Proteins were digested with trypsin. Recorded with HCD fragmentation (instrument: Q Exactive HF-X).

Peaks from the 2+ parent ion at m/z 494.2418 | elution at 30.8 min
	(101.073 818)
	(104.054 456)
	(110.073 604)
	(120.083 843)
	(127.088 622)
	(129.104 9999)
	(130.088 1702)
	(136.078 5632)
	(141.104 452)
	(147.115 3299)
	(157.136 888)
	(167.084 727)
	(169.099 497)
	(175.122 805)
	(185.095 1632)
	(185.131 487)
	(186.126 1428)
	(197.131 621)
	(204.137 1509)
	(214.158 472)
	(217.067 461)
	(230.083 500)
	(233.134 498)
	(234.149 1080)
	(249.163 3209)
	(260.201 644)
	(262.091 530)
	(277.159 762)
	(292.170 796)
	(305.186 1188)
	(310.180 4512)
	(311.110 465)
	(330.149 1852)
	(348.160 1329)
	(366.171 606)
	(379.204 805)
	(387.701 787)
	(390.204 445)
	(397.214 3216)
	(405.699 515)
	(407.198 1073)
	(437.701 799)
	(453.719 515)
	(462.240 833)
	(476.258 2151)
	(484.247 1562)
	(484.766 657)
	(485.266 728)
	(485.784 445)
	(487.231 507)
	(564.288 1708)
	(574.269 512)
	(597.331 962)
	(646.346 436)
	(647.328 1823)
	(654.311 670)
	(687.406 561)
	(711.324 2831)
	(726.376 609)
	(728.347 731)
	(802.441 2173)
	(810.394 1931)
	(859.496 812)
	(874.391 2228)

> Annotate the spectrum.
101.073 imm Q, 104.054 imm M, 129.104 y1-H2O, 130.088 y1-NH3, 136.078 imm Y, 147.115 y1, 186.126 y2-H2O, 204.137 y2, 249.163 a2, 277.159 b2, 305.186 y3, 405.699 y7-CH4SO++, 437.701 y7++, 462.240 precursor-CH4SO++, 564.288 y5, 647.328 y6-CH4SO, 711.324 y6, 810.394 y7-CH4SO, 874.391 y7

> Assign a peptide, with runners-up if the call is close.
IYM[Oxidation]MQTGK
Est. probability: 98%
Probably mixed in: M[Oxidation]NELSYSK [z=2] - 234.149 y2, 262.091 b2, 397.214 y3, 484.247 y4, 597.331 y5, 726.376 y6